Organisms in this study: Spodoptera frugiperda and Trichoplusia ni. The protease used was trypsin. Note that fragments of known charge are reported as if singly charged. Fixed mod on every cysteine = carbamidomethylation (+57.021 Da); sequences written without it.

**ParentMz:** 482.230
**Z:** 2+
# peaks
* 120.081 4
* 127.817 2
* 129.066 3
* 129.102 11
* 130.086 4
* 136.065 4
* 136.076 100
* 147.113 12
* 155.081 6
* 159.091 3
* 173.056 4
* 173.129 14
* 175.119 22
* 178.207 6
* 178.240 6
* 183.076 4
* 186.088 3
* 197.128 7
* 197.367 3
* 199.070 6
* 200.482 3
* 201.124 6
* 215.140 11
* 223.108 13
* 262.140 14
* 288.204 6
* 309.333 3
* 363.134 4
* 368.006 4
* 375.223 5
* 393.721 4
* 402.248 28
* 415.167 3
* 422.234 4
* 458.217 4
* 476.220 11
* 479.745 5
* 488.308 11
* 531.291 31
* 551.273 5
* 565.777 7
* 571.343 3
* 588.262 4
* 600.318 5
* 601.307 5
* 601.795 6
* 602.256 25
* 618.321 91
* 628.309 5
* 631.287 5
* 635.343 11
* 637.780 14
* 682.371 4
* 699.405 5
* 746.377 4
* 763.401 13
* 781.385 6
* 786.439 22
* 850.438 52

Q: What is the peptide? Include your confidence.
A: [-17.0265]-QAYSENIR
Conf.: 0.99
Other contenders: none found

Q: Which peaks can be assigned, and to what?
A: 136.076 (imm. Y); 155.081 (a2); 175.119 (y1); 183.076 (b2); 288.204 (y2); 402.248 (y3); 415.167 (b4-H2O); 531.291 (y4); 600.318 (y5-H2O); 618.321 (y5); 781.385 (y6)